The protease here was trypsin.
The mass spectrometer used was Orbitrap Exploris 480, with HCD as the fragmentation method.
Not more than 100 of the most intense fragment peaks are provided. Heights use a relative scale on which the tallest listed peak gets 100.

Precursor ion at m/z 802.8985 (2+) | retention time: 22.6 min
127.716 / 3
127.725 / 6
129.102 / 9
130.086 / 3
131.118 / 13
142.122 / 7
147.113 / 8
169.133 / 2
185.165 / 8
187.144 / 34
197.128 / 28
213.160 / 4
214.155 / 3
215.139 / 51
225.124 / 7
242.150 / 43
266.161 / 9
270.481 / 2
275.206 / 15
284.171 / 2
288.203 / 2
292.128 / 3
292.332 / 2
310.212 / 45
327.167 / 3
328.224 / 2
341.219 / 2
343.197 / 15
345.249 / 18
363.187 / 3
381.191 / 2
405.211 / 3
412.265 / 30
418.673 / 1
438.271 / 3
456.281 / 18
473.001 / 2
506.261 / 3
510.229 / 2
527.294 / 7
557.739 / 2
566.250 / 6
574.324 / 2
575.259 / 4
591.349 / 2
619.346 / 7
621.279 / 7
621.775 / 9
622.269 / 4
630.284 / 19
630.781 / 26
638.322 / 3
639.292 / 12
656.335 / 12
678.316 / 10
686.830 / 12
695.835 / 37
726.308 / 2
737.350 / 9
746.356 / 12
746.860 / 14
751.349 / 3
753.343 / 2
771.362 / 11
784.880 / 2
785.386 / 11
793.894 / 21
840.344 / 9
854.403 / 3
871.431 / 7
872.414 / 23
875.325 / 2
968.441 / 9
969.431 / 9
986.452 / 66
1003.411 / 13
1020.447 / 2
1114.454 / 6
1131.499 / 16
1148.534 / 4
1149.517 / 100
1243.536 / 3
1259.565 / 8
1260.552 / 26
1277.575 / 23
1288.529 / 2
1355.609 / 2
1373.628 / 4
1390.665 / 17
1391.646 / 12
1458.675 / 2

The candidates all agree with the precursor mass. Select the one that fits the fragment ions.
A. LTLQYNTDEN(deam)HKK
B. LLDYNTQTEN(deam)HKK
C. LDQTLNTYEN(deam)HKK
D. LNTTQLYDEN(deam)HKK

LTLQYNTDEN(deam)HKK, labeled A. A count of matched b and y ions gives 20 for A, 7 for B, 7 for C and 8 for D.

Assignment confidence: 99%
Assignments: {"y1-18": 129.102, "y1-17": 130.086, "y1": 147.113, "a2": 187.144, "b2-18": 197.128, "internal-LQ-28": 214.155, "b2": 215.139, "internal-LQ": 242.150, "internal-HK": 266.161, "y2": 275.206, "internal-QY": 292.128, "b3-18": 310.212, "b3": 328.224, "internal-TLQ": 343.197, "internal-N(deam)HK": 381.191, "internal-LQY": 405.211, "y3": 412.265, "b4-18": 438.271, "b4": 456.281, "internal-TLQY": 506.261, "internal-EN(deam)HK": 510.229, "y4": 527.294, "y9(2+)": 575.259, "a5": 591.349, "b5": 619.346, "y10-18(2+)": 630.284, "y10-17(2+)": 630.781, "y5-18": 638.322, "y10(2+)": 639.292, "y5": 656.335, "y11-18(2+)": 686.830, "y11(2+)": 695.835, "y12-18(2+)": 737.350, "y12(2+)": 746.356, "y12(2+) isotope": 746.860, "y6": 771.362, "precursor-18(2+)": 793.894, "y7-18": 854.403, "y7": 872.414, "y8-18": 968.441, "y8-17": 969.431, "y8": 986.452, "y9-18": 1131.499, "y9": 1149.517, "y10-18": 1259.565, "y10-17": 1260.552, "y10": 1277.575, "y11-17": 1373.628, "y11": 1390.665, "b12": 1458.675}